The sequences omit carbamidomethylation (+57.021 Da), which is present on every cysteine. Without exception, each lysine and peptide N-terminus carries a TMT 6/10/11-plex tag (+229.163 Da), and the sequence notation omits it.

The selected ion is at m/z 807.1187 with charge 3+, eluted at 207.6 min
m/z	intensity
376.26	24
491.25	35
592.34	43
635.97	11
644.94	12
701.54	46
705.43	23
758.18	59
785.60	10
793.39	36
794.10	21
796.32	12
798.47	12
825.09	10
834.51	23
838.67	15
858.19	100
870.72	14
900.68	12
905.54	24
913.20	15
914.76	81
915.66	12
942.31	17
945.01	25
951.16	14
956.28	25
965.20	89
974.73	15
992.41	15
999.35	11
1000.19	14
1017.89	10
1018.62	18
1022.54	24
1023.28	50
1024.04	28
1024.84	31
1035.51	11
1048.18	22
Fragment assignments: {"y1+": 376.26, "y2+": 491.25, "y3+": 592.34, "y4+": 705.43, "y5+": 834.51, "y6+": 905.54, "y7+": 1018.62, "b10++": 644.94, "b11++": 701.54, "b12++": 758.18, "b13++": 793.39, "b14++": 858.19, "b15++": 914.76, "b16++": 965.20, "b10-H2O++": 635.97, "b17++ or y17++": 1022.54}
Proposed sequence: FGTIHTDSSLILAEITDK
Reliability: 99%
Mods: only the fixed ones; Calculated mass: 2418.3412 Da; Error: -2.9 ppm; Intensity explained: 61%; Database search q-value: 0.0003; From protein: Guanine deaminase (Gda, Q9WTT6); Precursor neutral mass: 2418.334 Da; Cleavage: one end was not made by the enzyme; Order taken from the database: F1-L10

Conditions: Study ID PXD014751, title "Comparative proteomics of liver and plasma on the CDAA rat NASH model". This one is from Rattus norvegicus. Experimental condition: strain: Han Wistar (RjHan:WI); time: 12 weeks on diet; diet: CDAA and CSAA animals mixed in one TMT plex. Protein digestion was performed with trypsin. Recorded with CID fragmentation (instrument: Orbitrap Fusion Lumos). MS2 resolution: low (0.5 m/z tolerance).